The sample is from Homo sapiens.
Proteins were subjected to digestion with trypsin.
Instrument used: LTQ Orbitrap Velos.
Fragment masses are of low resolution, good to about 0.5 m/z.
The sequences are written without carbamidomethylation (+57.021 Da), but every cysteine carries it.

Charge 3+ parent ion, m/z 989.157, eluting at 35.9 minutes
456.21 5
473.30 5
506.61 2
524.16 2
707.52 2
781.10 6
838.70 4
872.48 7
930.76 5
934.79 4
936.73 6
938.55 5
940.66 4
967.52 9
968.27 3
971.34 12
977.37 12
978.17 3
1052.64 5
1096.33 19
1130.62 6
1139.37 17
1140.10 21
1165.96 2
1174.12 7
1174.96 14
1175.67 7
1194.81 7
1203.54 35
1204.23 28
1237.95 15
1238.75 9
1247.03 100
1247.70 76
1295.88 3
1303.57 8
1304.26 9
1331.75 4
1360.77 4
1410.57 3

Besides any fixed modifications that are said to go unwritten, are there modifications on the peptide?
No, nothing to report.

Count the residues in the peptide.
A total of 27 residues.

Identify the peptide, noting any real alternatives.
  TGSNISGASSDISLDEQYKHQLEETKK | 99%

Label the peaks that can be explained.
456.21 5 b5-NH3
473.30 5 b5
506.61 2 none
524.16 2 none
707.52 2 none
781.10 6 y12 2+
838.70 4 y13 2+
872.48 7 none
930.76 5 none
934.79 4 none
936.73 6 none
938.55 5 y15 2+
940.66 4 none
967.52 9 none
968.27 3 none
971.34 12 none
977.37 12 b11
978.17 3 none
1052.64 5 y17 2+
1096.33 19 y18 2+
1130.62 6 y19-H2O 2+
1139.37 17 y19 2+
1140.10 21 none
1165.96 2 none
1174.12 7 none
1174.96 14 y20 2+
1175.67 7 none
1194.81 7 none
1203.54 35 y21 2+
1204.23 28 none
1237.95 15 y22-H2O 2+
1238.75 9 none
1247.03 100 y22 2+
1247.70 76 none
1295.88 3 b24 2+
1303.57 8 none
1304.26 9 none
1331.75 4 none
1360.77 4 y24 2+
1410.57 3 none

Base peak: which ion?
m/z 1247.03, ion y22 2+, the last 22 residues (SGASSDISLDEQYKHQLEETKK), charge 2+.

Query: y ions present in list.
y12, y13, y15, y17, y18, y19, y20, y21, y22 and y24.